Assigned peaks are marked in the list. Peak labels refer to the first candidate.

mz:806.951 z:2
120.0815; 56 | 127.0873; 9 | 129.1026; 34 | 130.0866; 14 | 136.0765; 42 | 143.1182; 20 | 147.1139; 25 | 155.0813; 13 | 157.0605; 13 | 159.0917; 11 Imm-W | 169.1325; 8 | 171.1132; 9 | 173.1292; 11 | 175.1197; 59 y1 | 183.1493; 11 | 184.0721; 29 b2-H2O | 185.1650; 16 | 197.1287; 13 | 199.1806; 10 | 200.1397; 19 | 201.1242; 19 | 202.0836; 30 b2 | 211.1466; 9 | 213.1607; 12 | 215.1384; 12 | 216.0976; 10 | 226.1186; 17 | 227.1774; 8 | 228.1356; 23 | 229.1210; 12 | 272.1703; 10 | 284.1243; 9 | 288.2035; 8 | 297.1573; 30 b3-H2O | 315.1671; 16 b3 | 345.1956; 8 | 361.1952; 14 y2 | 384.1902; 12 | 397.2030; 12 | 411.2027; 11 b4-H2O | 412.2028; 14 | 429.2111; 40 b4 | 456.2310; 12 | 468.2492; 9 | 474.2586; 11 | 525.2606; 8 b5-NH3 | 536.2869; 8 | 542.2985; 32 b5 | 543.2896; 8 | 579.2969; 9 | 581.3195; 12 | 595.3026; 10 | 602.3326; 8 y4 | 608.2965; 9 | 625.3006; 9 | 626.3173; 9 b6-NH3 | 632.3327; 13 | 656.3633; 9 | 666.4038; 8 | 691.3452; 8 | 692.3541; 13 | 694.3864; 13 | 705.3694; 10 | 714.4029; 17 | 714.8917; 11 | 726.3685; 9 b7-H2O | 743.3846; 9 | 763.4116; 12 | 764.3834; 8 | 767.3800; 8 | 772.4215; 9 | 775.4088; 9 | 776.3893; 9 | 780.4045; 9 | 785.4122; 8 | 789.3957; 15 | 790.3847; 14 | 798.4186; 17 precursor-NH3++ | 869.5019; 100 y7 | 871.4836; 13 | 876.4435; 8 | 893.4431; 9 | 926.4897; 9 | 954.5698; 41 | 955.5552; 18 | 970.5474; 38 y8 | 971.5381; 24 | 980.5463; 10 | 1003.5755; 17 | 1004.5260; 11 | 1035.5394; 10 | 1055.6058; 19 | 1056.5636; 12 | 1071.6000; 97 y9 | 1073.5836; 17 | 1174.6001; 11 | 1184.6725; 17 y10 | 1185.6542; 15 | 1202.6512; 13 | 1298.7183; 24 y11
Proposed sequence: [+57.0215]-GSLNITTPGLQIWR
How sure: favoured

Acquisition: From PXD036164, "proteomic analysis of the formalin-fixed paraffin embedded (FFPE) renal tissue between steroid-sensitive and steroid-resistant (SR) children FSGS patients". The sample derives from Homo sapiens. Sample details: material: kidney biopsy, formalin-fixed paraffin-embedded; clinical group: focal segmental glomerulosclerosis (children). The protein sample was treated with trypsin for digestion. Fragmentation by HCD; spectra measured on Q Exactive HF.